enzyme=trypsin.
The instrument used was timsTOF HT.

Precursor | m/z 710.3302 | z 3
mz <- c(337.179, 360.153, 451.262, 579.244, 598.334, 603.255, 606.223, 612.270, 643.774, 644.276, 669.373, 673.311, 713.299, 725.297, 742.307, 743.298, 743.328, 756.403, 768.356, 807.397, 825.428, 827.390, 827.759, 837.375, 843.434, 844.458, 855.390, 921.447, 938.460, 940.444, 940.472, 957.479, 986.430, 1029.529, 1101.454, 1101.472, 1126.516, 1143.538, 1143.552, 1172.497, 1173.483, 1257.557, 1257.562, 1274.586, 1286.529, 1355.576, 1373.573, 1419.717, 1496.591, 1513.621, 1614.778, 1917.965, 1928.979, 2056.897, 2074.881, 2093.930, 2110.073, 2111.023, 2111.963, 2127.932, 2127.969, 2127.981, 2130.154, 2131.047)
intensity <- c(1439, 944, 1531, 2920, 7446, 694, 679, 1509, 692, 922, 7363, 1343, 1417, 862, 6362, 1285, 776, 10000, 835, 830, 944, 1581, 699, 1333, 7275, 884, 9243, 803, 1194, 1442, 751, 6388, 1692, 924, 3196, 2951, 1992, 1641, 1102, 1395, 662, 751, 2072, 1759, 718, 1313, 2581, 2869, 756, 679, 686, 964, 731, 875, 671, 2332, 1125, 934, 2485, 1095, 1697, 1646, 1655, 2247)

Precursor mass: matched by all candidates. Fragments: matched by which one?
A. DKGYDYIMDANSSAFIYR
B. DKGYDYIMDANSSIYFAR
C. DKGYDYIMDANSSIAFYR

Answer A: DKGYDYIMDANSSAFIYR.

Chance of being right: 99%
Assigned peaks: {"451.262": "y3", "598.334": "y4", "669.373": "y5", "756.403": "y6", "843.434": "y7", "957.479": "y8", "1143.538": "y10", "1274.586": "y11", "579.244": "b5", "742.307": "b6", "855.390": "b7", "986.430": "b8", "1101.454": "b9", "1172.497": "b10", "1286.529": "b11", "643.774": "b11(2+)", "1373.573": "b12", "825.428": "y7-H2O", "940.444": "y8-NH3", "1126.516": "y10-NH3", "1257.557": "y11-NH3", "837.375": "b7-H2O", "1355.576": "b12-H2O", "1513.621": "b14-H2O", "827.390": "a7", "360.153": "internal-ANSS", "644.276": "b11(2+)+i"}